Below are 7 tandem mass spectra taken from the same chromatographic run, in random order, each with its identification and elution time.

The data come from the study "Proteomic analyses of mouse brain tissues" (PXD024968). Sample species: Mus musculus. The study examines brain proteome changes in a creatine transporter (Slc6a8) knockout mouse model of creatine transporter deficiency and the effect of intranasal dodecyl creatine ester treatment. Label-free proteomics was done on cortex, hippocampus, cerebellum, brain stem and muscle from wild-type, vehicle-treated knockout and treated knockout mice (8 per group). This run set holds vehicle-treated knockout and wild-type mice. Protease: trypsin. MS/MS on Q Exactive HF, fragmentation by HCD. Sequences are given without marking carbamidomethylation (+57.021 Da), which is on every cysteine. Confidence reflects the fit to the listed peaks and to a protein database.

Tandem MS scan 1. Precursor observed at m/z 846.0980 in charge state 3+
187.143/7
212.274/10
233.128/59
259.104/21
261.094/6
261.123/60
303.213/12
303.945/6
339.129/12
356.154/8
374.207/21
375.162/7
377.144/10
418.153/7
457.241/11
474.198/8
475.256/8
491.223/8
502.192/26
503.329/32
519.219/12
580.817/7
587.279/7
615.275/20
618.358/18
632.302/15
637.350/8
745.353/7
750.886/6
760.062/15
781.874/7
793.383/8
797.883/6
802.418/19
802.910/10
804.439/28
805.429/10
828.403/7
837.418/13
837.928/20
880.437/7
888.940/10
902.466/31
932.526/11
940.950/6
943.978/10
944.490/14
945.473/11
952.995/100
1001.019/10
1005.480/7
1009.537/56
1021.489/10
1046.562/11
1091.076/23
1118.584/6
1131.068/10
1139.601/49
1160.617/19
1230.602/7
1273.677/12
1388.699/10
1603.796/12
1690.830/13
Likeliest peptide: SGNPYITLSSQDINNKWDTVRK
Estimated probability: 99%
Runners-up: none
Matched peaks: PY-CO internal 233.128, b3 259.104, PY internal 261.123, y2 303.213, b4-NH3 339.129, b4 356.154, PYI internal 374.207, PYIT internal 475.256, a5 491.223, b5-NH3 502.192, y4 503.329, b5 519.219, y9++ 580.817, b6-NH3 615.275, y5 618.358, b6 632.302, y10++ 637.350, y19+++ 760.062, y13++ 802.418, y6 804.439, y14-NH3++ 837.418, y15++ 902.466, y7 932.526, y16-H2O++ 943.978, y16-NH3++ 944.490, y16++ 952.995, y17-NH3++ 1001.019, y17++ 1009.537, y8 1046.562, y18++ 1091.076, y19-NH3++ 1131.068, y19++ 1139.601, y9 1160.617, y10 1273.677, y13 1603.796, y14 1690.830
RT: 51.0 min

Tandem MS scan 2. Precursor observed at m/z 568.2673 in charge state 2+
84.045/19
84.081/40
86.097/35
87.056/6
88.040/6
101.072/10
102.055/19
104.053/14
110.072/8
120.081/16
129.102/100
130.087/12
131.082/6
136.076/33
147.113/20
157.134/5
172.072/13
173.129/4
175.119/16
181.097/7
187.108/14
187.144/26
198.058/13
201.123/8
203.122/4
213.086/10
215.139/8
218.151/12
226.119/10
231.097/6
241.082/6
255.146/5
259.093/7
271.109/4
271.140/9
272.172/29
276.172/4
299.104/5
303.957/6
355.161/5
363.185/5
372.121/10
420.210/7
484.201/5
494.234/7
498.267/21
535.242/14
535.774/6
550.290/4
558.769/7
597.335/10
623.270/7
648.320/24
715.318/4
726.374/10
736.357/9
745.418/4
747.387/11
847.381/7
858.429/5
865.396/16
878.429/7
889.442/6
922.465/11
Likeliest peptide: NGVEIEMSEK
Estimated probability: 99%
Runners-up: none
Matched peaks: immonium E-H2O 84.045, immonium K-NH3 84.081, immonium L/I 86.097, a1 87.056, immonium E 102.055, immonium M 104.053, y1-H2O 129.102, y1-NH3 130.087, y1 147.113, b2 172.072, b3 271.140, y3 363.185, y5 623.270, y6 736.357, y7-H2O 847.381, y7 865.396
Likely co-fragmented peptide: EEMVLDDSAK/2 at m/z 568.76, with y2 218.151, b2 259.093, y4 420.210, y6 648.320, y7 747.387, y8 878.429
RT: 33.3 min

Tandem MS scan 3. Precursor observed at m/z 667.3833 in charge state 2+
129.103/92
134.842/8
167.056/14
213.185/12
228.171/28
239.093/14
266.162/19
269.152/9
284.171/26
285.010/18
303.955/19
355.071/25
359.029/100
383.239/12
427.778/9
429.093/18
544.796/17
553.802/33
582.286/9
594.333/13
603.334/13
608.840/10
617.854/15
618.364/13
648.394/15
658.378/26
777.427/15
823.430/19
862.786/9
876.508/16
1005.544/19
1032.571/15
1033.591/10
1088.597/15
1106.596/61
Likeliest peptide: VKTEVEHKVHK
Estimated probability: 99%
Runners-up: none
Matched peaks: y1-H2O 129.103, b2 228.171, y2-H2O 266.162, y2 284.171, y3 383.239, y9-H2O++ 544.796, y9++ 553.802, b10++ 594.333, y10-H2O++ 608.840, y10++ 617.854, y5 648.394, precursor-H2O++ 658.378, y6 777.427, b7 823.430, y7 876.508, y8 1005.544, b9-H2O 1032.571, y9-H2O 1088.597, y9 1106.596
RT: 5.4 min

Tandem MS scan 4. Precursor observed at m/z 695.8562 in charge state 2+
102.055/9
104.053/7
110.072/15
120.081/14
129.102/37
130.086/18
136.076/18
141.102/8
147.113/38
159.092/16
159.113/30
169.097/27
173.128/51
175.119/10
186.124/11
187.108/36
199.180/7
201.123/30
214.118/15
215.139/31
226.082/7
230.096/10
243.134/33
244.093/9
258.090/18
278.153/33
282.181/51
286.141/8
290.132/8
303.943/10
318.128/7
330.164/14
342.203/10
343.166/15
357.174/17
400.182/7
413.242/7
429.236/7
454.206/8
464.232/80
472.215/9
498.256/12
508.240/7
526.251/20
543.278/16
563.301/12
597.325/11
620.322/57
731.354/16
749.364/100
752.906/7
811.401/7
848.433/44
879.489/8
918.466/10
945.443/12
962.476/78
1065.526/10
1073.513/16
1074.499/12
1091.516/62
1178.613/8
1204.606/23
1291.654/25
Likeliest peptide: VSLENVEGVWMK
Estimated probability: 99%
Runners-up: none
Matched peaks: immonium E 102.055, immonium M 104.053, y1-H2O 129.102, y1-NH3 130.086, y1 147.113, immonium W 159.092, a2 159.113, b2-H2O 169.097, SL-CO internal 173.128, NV-CO internal 186.124, b2 187.108, SL internal 201.123, NV internal 214.118, LE-CO internal 215.139, EN-H2O internal 226.082, LE internal 243.134, EN internal 244.093, y2 278.153, b3-H2O 282.181, VEG internal 286.141, WM-CO internal 290.132, WM internal 318.128, SLE internal 330.164, LEN internal 357.174, NVEG internal 400.182, b4 429.236, y3 464.232, EGVW internal 472.215, b5-NH3 526.251, b5 543.278, y4 563.301, y5 620.322, y6-H2O 731.354, y6 749.364, y7 848.433, y8-NH3 945.443, y8 962.476, y9-H2O 1073.513, y9-NH3 1074.499, y9 1091.516, y10 1204.606
RT: 69.5 min

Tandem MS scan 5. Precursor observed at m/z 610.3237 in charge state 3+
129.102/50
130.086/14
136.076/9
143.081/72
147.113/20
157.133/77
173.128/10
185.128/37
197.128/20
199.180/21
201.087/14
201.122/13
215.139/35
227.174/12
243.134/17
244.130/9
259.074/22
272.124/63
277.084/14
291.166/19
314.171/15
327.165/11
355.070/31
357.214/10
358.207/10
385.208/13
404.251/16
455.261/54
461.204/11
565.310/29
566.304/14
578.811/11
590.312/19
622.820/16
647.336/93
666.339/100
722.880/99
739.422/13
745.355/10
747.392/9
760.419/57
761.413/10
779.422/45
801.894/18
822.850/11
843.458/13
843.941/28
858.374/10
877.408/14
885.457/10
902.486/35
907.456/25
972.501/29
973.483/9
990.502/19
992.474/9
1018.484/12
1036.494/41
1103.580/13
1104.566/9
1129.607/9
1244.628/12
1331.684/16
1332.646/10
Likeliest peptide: AAEILSDNIYRQPPNK
Estimated probability: 99%
Runners-up: none
Matched peaks: y1-H2O 129.102, y1-NH3 130.086, immonium Y 136.076, b2 143.081, y1 147.113, LS-CO internal 173.128, IL-CO internal 199.180, AE internal 201.087, LS internal 201.122, EI-CO internal 215.139, IL internal 227.174, EI internal 243.134, a3 244.130, b3 272.124, AEI internal 314.171, a4 357.214, y3 358.207, b4 385.208, y4 455.261, y9++ 565.310, y10++ 622.820, y11++ 666.339, y12++ 722.880, y6 739.422, y13++ 779.422, y14++ 843.941, y7-NH3 885.457, y7 902.486, y9 1129.607, y10 1244.628
RT: 40.3 min

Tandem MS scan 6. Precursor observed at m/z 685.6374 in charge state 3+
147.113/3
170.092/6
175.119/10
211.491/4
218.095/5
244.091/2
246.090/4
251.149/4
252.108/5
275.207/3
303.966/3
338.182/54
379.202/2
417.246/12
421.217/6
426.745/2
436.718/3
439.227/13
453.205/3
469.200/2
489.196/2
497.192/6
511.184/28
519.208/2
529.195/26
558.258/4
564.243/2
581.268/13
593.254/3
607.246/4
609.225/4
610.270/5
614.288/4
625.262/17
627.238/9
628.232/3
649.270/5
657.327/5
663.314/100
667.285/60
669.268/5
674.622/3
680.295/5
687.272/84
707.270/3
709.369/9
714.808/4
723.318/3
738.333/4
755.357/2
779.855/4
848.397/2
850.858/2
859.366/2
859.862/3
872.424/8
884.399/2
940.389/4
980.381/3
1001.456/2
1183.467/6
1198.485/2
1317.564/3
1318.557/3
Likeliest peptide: NMNHIQSDNEYKQDYR
Estimated probability: 99%
Runners-up: none
Matched peaks: y1 175.119, a2 218.095, b2 246.090, y2 338.182, y6++ 436.718, y3 453.205, a4 469.200, b4 497.192, b9-NH3++ 519.208, y8++ 558.258, y4-NH3 564.243, y4 581.268, b5-NH3 593.254, b5 610.270, y5 709.369, y11-NH3++ 714.808, y11++ 723.318, b6 738.333, y12++ 779.855, y13++ 848.397, b14-NH3++ 850.858, b14++ 859.366, b14++ isotope 859.862, y6 872.424, b8 940.389, y7 1001.456, b10 1183.467, y10 1317.564, y10 isotope 1318.557
RT: 19.9 min

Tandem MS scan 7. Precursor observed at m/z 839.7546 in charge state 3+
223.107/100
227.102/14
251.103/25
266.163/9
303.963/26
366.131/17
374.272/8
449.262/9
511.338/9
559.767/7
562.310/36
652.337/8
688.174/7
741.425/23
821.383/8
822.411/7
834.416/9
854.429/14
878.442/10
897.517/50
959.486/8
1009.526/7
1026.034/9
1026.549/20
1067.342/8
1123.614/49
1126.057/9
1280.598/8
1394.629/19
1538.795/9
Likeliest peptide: SYDTGEVKVTAENPEGVTEHKVK
Estimated probability: 99%
Runners-up: none
Matched peaks: a2 223.107, PE internal 227.102, b2 251.103, HK internal 266.163, b3 366.131, y3 374.272, y8++ 449.262, y4 511.338, y10++ 562.310, y6 741.425, y8 897.517, y9-NH3 1009.526, y19++ 1026.034, y9 1026.549, y10 1123.614, b12 1280.598, b13 1394.629, y14 1538.795
RT: 29.2 min